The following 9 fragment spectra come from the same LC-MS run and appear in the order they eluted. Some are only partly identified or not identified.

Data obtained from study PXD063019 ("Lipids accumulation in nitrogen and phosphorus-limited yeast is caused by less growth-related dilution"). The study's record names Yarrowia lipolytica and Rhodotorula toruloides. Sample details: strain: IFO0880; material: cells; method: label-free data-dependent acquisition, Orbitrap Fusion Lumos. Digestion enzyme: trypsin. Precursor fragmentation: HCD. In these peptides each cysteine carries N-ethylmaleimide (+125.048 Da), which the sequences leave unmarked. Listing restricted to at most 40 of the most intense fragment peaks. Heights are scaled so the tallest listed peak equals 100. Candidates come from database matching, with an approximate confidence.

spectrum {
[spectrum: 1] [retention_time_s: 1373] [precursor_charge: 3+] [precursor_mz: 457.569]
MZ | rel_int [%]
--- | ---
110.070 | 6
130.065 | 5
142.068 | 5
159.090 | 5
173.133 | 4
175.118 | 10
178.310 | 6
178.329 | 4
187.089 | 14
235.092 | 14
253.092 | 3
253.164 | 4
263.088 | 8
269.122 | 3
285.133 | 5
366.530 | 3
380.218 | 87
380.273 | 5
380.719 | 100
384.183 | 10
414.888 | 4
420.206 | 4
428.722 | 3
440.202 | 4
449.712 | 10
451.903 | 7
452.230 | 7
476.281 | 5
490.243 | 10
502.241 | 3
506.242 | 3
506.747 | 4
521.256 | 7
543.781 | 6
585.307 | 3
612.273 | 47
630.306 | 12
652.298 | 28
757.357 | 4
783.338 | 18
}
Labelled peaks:
y1: 175.12
y4: 490.24
y6^2: 380.22
b5: 612.27
y7-H2O^2: 428.72
b2-NH3: 269.12
prec-NH3^3: 451.90
Call: ERNPDLRPSMR
Assignment confidence: about even

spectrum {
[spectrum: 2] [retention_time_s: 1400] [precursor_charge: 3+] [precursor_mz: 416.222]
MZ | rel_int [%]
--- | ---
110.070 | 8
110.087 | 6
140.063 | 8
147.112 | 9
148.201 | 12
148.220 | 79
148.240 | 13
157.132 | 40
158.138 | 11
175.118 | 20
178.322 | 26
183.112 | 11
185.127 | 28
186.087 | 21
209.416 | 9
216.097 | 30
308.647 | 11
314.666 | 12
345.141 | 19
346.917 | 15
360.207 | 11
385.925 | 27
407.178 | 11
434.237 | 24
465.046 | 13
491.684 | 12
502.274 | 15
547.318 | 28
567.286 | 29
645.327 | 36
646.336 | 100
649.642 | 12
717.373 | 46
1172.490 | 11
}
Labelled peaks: nothing assigned
Call: no confident match

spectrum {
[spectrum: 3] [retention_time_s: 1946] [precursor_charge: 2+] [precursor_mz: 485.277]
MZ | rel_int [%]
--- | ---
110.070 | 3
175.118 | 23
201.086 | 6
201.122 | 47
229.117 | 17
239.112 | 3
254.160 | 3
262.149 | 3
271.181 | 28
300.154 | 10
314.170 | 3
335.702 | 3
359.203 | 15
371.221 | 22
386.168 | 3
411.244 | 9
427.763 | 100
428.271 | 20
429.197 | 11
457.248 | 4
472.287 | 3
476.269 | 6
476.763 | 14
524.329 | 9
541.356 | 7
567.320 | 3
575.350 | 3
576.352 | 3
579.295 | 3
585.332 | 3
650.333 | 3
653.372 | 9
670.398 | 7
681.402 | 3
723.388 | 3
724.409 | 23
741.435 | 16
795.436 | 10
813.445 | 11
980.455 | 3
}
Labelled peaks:
y1: 175.12
y3: 428.27
y4: 541.36
y4^2: 271.18
y5: 670.40
y5^2: 335.70
y6: 741.44
y6^2: 371.22
y7^2: 427.76
b2: 229.12
b3: 300.15
b4: 429.20
b7: 795.44
y3-NH3: 411.24
y4-NH3: 524.33
y5-NH3: 653.37
y6-NH3: 724.41
a2: 201.12
prec-H2O^2: 476.27
prec-NH3^2: 476.76
int. AE: 201.09
int. PR: 254.16
int. IAE: 314.17
Call: DIAELPRR
Assignment confidence: highly likely
Intensity explained: 85%
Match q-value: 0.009

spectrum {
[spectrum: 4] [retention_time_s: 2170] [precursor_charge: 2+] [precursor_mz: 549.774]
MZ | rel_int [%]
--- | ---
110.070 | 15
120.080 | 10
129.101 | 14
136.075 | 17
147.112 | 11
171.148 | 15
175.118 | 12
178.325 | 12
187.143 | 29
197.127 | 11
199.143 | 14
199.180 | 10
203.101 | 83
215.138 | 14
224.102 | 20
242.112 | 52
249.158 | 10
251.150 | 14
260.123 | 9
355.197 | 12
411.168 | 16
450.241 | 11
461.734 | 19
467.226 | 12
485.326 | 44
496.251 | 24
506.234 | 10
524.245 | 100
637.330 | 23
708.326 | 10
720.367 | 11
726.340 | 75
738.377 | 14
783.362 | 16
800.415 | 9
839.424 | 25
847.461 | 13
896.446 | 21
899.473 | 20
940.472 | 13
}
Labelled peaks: nothing assigned
Call: no confident match

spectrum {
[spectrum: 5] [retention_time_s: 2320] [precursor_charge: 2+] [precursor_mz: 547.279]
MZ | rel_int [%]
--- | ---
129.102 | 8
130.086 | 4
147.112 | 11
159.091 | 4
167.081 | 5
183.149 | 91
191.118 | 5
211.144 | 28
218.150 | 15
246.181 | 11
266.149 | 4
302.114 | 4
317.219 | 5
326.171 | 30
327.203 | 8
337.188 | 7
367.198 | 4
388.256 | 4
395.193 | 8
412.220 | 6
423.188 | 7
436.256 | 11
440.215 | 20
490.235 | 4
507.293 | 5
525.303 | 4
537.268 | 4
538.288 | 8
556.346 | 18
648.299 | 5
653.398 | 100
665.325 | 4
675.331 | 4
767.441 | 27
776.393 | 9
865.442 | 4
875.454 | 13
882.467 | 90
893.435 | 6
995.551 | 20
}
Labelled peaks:
y1: 147.11
y6: 675.33
y8: 875.45
y1-H2O: 129.10
y1-NH3: 130.09
a2: 191.12
Call: AFTVDGVEQK
Assignment confidence: more likely than not

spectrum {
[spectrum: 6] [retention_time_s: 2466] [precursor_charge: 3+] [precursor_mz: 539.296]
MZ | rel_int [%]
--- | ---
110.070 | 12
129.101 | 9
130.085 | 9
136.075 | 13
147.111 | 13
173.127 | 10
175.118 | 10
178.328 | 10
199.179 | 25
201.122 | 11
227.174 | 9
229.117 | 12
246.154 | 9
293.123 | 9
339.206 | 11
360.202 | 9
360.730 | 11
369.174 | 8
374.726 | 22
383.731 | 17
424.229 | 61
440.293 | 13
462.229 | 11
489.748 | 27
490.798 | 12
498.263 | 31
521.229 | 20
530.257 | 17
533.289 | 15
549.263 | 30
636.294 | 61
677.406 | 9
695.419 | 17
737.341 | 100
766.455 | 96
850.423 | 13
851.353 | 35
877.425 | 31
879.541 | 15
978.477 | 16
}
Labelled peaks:
y1: 175.12
y2: 246.15
y4: 462.23
y5: 549.26
y6: 636.29
y7: 737.34
y7^2: 369.17
y8: 850.42
b4: 440.29
b7: 695.42
b8: 766.46
b8^2: 383.73
b9: 879.54
b10^2: 490.80
b7-H2O: 677.41
b7-H2O^2: 339.21
b8-H2O^2: 374.73
prec-H2O^3: 533.29
Call: LRGIPGTAITSSSEAR
Assignment confidence: almost certain
Intensity explained: 54%
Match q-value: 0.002

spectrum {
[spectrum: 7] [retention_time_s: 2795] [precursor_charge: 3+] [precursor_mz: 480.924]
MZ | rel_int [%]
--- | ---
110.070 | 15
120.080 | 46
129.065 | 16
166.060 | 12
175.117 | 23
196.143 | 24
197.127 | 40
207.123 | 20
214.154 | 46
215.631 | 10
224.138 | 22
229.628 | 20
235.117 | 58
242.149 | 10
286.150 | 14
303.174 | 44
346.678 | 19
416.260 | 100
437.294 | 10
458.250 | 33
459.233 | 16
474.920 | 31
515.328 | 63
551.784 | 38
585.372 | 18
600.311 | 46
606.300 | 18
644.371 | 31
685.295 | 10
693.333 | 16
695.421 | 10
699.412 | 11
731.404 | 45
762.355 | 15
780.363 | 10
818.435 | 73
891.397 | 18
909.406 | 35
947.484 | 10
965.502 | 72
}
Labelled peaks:
y1: 175.12
y2: 303.17
y3: 416.26
y4: 515.33
y5: 644.37
y6: 731.40
y7: 818.44
y8: 965.50
y9^2: 551.78
y10^2: 600.31
b2: 242.15
y2-NH3: 286.15
y8-H2O: 947.48
b2-H2O: 224.14
b4-H2O: 458.25
b4-NH3: 459.23
b4-H2O^2: 229.63
b5-NH3: 606.30
b6-NH3: 693.33
b6-H2O^2: 346.68
b7-NH3: 780.36
b8-NH3: 909.41
a2: 214.15
prec-H2O^3: 474.92
int. PH-CO: 207.12
int. PH: 235.12
int. PHFSSE: 685.30
imm. H: 110.07
imm. F: 120.08
Call: QIPHFSSEVIQR
Assignment confidence: almost certain
Intensity explained: 84%
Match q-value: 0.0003

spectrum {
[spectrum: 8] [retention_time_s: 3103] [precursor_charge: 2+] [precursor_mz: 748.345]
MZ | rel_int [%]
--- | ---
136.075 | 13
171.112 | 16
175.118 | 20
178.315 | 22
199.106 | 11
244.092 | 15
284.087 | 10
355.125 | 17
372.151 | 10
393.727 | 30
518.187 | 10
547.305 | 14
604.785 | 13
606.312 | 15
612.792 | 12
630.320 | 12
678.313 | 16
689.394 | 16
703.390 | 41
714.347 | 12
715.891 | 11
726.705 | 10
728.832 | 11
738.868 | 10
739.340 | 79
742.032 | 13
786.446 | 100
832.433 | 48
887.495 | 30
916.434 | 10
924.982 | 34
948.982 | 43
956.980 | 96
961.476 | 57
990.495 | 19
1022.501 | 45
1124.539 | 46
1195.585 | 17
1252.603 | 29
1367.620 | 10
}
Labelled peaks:
y1: 175.12
y4: 547.31
y6: 703.39
y7: 832.43
y8: 961.48
y9: 1124.54
y10: 1195.59
y11: 1252.60
y12: 1367.62
b2: 244.09
b4: 372.15
b3-NH3: 284.09
b4-NH3: 355.13
b5-NH3: 518.19
prec-H2O^2: 739.34
imm. Y: 136.08
Call: QDGAYEEGVQMLR
Assignment confidence: almost certain
Intensity explained: 42%
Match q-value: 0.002

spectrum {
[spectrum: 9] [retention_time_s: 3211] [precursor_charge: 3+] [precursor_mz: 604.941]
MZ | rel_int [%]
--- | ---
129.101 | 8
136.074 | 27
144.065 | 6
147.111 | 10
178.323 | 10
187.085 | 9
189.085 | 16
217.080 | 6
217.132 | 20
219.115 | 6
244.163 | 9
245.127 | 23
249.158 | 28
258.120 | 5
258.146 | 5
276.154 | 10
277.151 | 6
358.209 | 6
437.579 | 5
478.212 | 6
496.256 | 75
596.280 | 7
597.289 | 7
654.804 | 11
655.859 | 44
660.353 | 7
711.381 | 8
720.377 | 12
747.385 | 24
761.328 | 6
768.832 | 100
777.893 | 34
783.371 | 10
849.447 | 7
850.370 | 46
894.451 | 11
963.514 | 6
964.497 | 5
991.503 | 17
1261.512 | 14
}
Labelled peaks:
y1: 147.11
y2: 276.15
y4: 478.21
y7: 761.33
y10^2: 597.29
y11^2: 654.80
y12^2: 768.83
y13^2: 850.37
b2: 277.15
y1-H2O: 129.10
y2-H2O: 258.15
a2: 249.16
imm. Y: 136.07
Call: LYCDIYRPADSDEK
Assignment confidence: almost certain
Intensity explained: 40%
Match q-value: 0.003